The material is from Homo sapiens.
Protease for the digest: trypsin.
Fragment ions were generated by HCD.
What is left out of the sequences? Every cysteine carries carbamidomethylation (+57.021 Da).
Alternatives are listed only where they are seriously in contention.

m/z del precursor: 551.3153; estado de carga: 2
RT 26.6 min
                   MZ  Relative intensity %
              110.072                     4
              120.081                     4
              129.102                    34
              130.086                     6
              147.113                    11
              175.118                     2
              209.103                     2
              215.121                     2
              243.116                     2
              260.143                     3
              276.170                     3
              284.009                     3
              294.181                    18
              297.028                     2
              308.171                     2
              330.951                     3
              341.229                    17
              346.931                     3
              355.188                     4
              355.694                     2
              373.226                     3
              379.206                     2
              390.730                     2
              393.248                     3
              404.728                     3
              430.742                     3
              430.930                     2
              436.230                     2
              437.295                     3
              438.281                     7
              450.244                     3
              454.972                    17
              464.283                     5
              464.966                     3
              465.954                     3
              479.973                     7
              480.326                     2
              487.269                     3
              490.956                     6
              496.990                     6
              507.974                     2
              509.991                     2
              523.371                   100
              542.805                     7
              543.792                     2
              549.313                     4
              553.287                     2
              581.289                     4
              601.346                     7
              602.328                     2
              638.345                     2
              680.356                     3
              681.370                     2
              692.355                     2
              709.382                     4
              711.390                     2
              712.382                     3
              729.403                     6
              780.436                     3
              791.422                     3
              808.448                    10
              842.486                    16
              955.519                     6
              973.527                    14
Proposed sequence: KMIQHAVFK
Match confidence: confident, 99%
Modifications: none; Elemental formula: C51H84N14O11S; Calculated mass: 1100.6165 Da; Explained intensity: 45%; From protein: Signal recognition particle subunit SRP54 (SRP54, P61011); Observed mass: 1100.616 Da; Order taken from the database: none
Labelled peaks: Imm-H = 110.072, Imm-F = 120.081, y1-H2O = 129.102, y1-NH3 = 130.086, y1 = 147.113, b2-NH3 = 243.116, b2 = 260.143, y2-H2O = 276.170, y2 = 294.181, internal HAV = 308.171, b3 = 373.226, internal IQH = 379.206, y3 = 393.248, b7^2 = 404.728, internal QHAV = 436.230, internal IQHA = 450.244, y4 = 464.283, y8^2 = 487.269, prec-NH3^2 = 542.805, y5 = 601.346, b5 = 638.345, b6-NH3 = 692.355, b6 = 709.382, y6-NH3 = 712.382, y6 = 729.403, b7-NH3 = 791.422, b7 = 808.448, y7 = 842.486, b8 = 955.519, y8 = 973.527